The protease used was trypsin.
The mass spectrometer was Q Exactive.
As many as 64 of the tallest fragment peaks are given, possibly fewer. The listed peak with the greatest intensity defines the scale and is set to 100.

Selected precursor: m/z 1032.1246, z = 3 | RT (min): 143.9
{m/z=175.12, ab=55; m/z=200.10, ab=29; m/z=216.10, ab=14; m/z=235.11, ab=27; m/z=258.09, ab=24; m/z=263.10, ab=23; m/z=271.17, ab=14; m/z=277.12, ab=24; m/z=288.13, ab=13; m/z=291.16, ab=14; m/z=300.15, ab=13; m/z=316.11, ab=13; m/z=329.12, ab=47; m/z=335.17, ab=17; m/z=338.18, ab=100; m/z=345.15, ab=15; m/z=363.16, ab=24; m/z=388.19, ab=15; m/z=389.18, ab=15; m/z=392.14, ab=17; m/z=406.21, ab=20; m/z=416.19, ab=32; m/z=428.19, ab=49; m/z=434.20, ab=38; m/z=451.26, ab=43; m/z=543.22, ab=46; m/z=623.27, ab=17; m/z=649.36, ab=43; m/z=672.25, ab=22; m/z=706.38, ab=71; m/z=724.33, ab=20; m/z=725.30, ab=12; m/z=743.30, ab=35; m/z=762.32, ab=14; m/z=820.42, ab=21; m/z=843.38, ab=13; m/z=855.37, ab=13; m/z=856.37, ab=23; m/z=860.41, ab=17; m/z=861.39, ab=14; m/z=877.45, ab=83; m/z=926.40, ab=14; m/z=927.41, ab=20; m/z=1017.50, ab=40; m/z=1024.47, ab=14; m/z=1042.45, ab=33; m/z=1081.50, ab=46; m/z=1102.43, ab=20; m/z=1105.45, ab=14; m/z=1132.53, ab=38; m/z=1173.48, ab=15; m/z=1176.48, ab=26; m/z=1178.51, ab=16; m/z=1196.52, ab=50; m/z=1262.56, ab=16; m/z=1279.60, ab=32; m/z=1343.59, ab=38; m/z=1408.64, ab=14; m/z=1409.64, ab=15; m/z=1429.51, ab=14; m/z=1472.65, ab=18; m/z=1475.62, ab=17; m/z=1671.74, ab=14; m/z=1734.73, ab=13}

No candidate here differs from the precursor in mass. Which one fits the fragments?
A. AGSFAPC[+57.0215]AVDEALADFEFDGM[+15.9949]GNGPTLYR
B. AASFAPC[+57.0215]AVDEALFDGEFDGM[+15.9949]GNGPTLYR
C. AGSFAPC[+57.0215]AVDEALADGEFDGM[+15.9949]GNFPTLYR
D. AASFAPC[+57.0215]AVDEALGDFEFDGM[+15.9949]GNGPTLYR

Candidate A. The b and y ions that match come to 20 for A, 11 for B, 13 for C and 13 for D.

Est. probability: 0.99
Explained peaks: 175.12 [y1+] | 338.18 [y2+] | 451.26 [y3+] | 649.36 [y5+] | 706.38 [y6+] | 820.42 [y7+] | 877.45 [y8+] | 1024.47 [y9+] | 1081.50 [y10+] | 1196.52 [y11+] | 1343.59 [y12+] | 1472.65 [y13+] | 1734.73 [y15+] | 216.10 [b3+] | 363.16 [b4+] | 434.20 [b5+] | 762.32 [b8+] | 861.39 [b9+] | 1105.45 [b11+] | 1176.48 [b12+] | 1475.62 [b15+] | 860.41 [y8-NH3+] | 1017.50 [y10-CH4SO+] | 1132.53 [y11-CH4SO+] | 1178.51 [y11-H2O+] | 1279.60 [y12-CH4SO+] | 1408.64 [y13-CH4SO+] | 345.15 [b4-H2O+] | 416.19 [b5-H2O+] | 843.38 [b9-H2O+] | 335.17 [a4+] | 406.21 [a5+] | 235.11 [internal-SF] | 258.09 [internal-PC[+57.0215]] | 263.10 [internal-DF] | 277.12 [internal-FE] | 300.15 [internal-LAD] | 316.11 [internal-DEA] | 329.12 [internal-APC[+57.0215]] | 392.14 [internal-DFE] | 428.19 [internal-PC[+57.0215]AV] | 543.22 [internal-PC[+57.0215]AVD] | 1409.64 [y13-CH4SO+ M+1]